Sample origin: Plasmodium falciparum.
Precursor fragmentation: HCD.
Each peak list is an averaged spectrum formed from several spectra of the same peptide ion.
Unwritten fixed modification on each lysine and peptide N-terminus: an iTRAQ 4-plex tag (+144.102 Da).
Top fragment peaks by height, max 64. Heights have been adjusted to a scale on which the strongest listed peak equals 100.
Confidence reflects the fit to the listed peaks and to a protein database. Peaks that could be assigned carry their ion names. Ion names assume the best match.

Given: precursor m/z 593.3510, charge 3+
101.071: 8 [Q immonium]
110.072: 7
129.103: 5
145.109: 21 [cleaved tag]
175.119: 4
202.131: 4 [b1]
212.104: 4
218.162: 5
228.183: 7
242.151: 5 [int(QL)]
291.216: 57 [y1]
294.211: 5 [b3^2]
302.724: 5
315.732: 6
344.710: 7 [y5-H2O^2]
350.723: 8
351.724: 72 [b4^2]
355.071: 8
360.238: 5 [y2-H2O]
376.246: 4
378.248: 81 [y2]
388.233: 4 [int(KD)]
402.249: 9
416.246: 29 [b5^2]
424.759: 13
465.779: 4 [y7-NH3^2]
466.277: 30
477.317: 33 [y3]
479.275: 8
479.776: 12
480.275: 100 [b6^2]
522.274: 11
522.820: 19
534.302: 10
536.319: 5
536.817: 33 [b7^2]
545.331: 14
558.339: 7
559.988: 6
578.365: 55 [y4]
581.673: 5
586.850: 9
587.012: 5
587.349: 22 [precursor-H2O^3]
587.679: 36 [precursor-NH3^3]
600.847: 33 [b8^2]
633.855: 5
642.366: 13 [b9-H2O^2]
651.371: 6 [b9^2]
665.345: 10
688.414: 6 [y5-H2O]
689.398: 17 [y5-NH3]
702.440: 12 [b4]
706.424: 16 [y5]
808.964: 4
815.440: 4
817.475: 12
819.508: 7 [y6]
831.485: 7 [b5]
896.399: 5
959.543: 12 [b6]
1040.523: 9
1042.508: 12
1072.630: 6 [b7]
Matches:
1. GLKDEQLQTVSK (0.99)
Theoretical neutral mass: 1777.0311 Da; Explained intensity: 72%